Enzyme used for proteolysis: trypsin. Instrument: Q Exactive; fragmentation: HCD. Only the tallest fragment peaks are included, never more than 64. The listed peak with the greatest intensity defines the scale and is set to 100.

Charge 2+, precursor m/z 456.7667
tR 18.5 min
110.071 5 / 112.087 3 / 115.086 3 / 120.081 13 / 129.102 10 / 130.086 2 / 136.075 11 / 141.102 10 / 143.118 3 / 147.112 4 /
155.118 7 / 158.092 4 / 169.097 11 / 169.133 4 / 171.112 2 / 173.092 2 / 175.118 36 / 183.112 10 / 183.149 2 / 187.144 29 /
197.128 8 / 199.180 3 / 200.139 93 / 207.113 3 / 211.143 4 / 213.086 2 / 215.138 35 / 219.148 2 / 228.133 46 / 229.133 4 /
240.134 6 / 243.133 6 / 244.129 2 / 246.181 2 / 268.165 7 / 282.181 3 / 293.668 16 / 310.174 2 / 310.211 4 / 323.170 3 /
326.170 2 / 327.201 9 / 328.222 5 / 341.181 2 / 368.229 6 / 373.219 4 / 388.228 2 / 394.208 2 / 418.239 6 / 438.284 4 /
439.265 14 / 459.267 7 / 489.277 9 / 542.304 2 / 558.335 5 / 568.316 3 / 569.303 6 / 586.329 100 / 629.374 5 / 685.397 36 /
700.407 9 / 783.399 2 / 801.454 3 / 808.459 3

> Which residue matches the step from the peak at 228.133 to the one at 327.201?
A gap of 99.068 fits valine (V), residue mass 99.068.

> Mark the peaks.
112.087: imm R-NH3
141.102: internal-PA-CO
158.092: y1-NH3
169.097: internal-PA
169.133: internal-VP-CO
173.092: internal-AT
175.118: y1
197.128: internal-VP
200.139: a2
228.133: b2
240.134: internal-PAA
244.129: internal-AAT
268.165: internal-VPA
293.668: y6(2+)
310.174: b3-NH3
310.211: internal-IVP
327.201: b3
341.181: internal-PAAT
418.239: y4
489.277: y5
568.316: y6-H2O
569.303: y6-NH3
586.329: y6
685.397: y7

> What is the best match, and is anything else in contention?
NIVPAATAR (confident, 99%)

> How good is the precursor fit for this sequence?
A theoretical m/z of 456.7667 puts the error at 0.0 ppm.